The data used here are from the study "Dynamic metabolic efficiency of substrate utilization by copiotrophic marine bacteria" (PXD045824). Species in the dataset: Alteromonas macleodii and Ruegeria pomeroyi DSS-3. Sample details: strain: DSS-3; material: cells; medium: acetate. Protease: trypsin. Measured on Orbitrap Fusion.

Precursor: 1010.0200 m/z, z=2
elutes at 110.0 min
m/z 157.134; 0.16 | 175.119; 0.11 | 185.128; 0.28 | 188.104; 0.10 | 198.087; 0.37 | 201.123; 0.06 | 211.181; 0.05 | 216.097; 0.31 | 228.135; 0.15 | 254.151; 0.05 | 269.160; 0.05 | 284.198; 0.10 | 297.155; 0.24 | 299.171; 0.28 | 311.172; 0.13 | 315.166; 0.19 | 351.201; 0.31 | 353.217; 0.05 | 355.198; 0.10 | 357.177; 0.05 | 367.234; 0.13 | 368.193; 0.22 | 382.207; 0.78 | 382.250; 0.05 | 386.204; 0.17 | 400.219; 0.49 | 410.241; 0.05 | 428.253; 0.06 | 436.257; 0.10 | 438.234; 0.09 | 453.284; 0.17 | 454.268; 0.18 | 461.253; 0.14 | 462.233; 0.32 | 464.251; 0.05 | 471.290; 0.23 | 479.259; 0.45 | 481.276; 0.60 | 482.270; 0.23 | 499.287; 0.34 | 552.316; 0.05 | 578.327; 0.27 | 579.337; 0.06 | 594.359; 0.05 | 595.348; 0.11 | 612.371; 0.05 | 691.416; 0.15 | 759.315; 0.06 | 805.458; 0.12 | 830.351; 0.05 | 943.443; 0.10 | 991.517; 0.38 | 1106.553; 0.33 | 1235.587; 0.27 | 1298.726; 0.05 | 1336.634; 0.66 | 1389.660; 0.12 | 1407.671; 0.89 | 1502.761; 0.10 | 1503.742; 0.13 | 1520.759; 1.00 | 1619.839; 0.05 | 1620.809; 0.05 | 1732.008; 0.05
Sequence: ALNTVIATEDGENLVQGFK (99%)
Elemental formula: C88H143N23O31
Explained intensity: 82%
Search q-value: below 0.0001
Protein: Glycine--tRNA ligase beta subunit (glyS, Q5LTQ5)
Location: 607-625
Taxon: Ruegeria pomeroyi
Order taken from the database: A1-L2, G11-E12, G17-K19
Assignments:
ion	m/z
a2	157.134
b2	185.128
int NT-CO	188.104
int NT-H2O	198.087
int TV	201.123
int NT	216.097
int LN	228.135
int VIA	284.198
int NTV-H2O	297.155
b3	299.171
int NTV	315.166
y3	351.201
int ENL	357.177
b4-H2O	382.207
b4	400.219
int LNTV	428.253
y4-H2O	461.253
y4-NH3	462.233
a5	471.290
y4	479.259
b5-H2O	481.276
b5	499.287
y5	578.327
b6-H2O	594.359
b6-NH3	595.348
b6	612.371
y6	691.416
y7	805.458
y9	991.517
y10	1106.553
y11	1235.587
y12	1336.634
y13-H2O	1389.660
y13	1407.671
y14-H2O	1502.761
y14-NH3	1503.742
y14	1520.759
y15	1619.839